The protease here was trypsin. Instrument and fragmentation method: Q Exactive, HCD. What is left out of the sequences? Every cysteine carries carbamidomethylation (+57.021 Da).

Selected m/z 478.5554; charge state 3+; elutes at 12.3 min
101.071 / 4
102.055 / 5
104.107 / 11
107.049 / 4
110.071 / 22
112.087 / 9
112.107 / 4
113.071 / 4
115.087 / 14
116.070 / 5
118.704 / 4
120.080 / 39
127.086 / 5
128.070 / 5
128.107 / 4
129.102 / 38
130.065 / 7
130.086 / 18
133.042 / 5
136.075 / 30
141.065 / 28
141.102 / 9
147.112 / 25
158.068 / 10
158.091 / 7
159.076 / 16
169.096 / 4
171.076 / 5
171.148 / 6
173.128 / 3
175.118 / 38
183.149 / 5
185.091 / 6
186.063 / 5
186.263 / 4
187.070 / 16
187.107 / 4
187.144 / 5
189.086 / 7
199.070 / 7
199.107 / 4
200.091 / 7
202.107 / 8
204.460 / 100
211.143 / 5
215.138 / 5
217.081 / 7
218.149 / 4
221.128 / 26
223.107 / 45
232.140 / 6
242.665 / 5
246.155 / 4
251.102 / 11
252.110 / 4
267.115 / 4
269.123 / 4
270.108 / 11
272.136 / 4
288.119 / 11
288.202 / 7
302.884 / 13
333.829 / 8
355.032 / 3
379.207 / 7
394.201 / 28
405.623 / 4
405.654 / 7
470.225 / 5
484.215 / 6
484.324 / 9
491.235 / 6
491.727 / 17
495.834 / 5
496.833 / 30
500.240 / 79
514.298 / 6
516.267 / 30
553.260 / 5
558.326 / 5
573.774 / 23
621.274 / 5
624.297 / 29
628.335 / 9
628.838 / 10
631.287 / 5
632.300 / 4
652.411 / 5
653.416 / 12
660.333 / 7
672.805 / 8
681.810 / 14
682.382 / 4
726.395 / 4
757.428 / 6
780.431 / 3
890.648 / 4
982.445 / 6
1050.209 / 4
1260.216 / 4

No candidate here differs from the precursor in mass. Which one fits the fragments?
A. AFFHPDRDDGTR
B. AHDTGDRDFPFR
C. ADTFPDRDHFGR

ADTFPDRDHFGR, candidate C.

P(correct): 99%
Peak assignments:
imm. H 110.07
imm. R-NH3 112.09
imm. F 120.08
y1-NH3 158.09
a2 159.08
y1 175.12
b2 187.07
y2 232.14
b3-H2O 270.11
b3 288.12
y3 379.21
y6++ 394.20
int(PDRD) 484.22
y8-H2O++ 491.24
y8-NH3++ 491.73
y8++ 500.24
y4 516.27
y9++ 573.77
b11-H2O++ 621.27
y10++ 624.30
y5 631.29
y11-H2O++ 672.81
y11++ 681.81
y8-NH3 982.45